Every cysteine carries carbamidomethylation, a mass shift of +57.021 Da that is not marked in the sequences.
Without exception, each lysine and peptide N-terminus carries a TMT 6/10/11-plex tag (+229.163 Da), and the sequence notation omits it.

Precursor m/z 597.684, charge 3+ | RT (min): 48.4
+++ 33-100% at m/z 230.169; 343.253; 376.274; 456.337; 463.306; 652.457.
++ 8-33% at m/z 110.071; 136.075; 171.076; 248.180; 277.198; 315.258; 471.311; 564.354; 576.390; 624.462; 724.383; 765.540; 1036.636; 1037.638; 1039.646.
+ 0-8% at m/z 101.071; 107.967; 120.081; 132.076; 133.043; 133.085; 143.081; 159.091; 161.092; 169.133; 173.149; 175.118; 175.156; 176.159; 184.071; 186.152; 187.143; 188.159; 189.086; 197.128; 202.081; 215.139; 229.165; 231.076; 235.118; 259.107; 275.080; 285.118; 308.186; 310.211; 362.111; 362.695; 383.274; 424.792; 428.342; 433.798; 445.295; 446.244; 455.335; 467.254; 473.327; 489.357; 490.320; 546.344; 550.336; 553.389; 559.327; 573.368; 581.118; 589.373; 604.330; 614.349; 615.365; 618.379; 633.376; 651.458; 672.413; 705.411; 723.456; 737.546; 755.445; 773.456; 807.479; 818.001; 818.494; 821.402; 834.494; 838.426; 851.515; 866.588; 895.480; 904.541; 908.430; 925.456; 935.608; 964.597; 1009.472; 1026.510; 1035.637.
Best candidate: LIPVITSNCTSK (99%)
Chemical formula: C73[13C]8H141N17[15N]2O23S
Monoisotopic mass: 1790.0378 Da
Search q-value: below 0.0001
Protein: CLIP-associating protein 1 (Clasp1, Q80TV8)
Location: 445-456
Neutral mass: 1790.030 Da
Stretches of unproven order: none
Identified fragments: 133.04 -> immonium C(cam) | 161.09 -> internal TS-CO | 169.13 -> internal PV-CO | 171.08 -> internal TS-H2O | 184.07 -> internal SN-H2O | 187.14 -> internal IT-CO | 189.09 -> internal TS | 197.13 -> internal PV | 202.08 -> internal SN | 215.14 -> internal IT | 230.17 -> intact tag | 275.08 -> internal NC | 310.21 -> internal IPV | 315.26 -> a(1)+ | 343.25 -> b(1)+ | 362.11 -> internal SNC | 362.70 -> y(4)++ | 376.27 -> y(1)+ | 428.34 -> a(2)+ | 445.30 -> y(2)-H2O+ | 456.34 -> b(2)+ | 463.31 -> y(2)+ | 546.34 -> y(3)-H2O+ | 553.39 -> b(3)+ | 564.35 -> y(3)+ | 624.46 -> a(4)+ | 652.46 -> b(4)+ | 724.38 -> y(4)+ | 737.55 -> a(5)+ | 765.54 -> b(5)+ | 821.40 -> y(5)-NH3+ | 838.43 -> y(5)+ | 866.59 -> b(6)+ | 908.43 -> y(6)-NH3+ | 925.46 -> y(6)+ | 935.61 -> b(7)-H2O+ | 1009.47 -> y(7)-NH3+ | 1026.51 -> y(7)+

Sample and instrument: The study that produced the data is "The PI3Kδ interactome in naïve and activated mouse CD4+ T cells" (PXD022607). Origin (species): Mus musculus. Conditions of this sample: material: CD4+ T cell blasts; extract: streptavidin affinity purification; mixed: p110δ-AviTag vs control pull-down, unstimulated vs TCR-stimulated. Proteins were cut into peptides with trypsin. The mass spectrometer used was Q Exactive Plus, with HCD as the fragmentation method.